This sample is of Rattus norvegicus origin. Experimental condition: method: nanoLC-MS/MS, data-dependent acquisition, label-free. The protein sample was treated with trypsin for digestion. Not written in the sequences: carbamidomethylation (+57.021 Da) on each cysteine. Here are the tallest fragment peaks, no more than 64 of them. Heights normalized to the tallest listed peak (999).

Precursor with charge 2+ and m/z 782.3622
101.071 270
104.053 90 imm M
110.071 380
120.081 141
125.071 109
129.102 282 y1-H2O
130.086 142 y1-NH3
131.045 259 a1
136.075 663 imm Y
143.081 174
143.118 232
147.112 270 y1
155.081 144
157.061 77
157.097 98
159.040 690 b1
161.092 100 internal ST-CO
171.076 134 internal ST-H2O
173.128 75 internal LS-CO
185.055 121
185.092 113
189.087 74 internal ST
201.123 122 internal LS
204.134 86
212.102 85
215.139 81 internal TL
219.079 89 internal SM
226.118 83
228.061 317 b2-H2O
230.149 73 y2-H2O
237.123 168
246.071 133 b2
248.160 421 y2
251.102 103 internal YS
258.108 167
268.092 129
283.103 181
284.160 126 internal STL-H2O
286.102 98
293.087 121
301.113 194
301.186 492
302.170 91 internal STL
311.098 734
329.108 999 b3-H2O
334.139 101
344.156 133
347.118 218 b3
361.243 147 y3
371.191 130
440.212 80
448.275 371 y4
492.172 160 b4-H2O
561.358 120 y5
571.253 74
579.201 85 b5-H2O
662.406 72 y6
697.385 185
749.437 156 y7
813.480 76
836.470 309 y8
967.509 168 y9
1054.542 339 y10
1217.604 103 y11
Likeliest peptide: (carb)-DSTYSMSSTLSLTK (fairly confident)
Mods: carbamylation on the N-terminus | Elemental formula: C64H106N16O27S | Theoretical neutral mass: 1562.7134 Da | Precursor mass error: -2.3 ppm | Bond coverage: 13 of 13 | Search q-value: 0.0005 | Order not shown by the fragments: none